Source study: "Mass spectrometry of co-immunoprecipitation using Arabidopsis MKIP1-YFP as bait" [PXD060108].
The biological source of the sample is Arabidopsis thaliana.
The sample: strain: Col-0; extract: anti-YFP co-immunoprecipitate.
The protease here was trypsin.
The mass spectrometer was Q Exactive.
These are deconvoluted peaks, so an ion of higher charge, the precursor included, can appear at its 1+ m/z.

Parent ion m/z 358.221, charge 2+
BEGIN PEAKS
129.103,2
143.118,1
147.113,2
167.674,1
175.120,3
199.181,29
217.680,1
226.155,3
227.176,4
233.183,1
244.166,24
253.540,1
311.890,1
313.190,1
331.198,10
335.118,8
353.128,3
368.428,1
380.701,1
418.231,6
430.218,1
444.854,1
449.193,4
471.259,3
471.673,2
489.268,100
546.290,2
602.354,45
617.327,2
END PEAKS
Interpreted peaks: 147.113 (y1 +K) | 244.166 (y2 +P) | 331.198 (y3 +S) | 418.231 (y4 +S) | 489.268 (y5 +A) | 602.354 (y6 +L) | 227.176 (b2 +LL) | 129.103 (y1-H2O) | 226.155 (y2-H2O) | 313.190 (y3-H2O) | 471.259 (y5-H2O) | 199.181 (a2)
Rank 1: LLASSPK
Match confidence: 99%
Could also be: none close
Cleavages seen: 6 of 6 | Measured neutral mass: 714.427 Da | Residues whose order the peaks leave open: none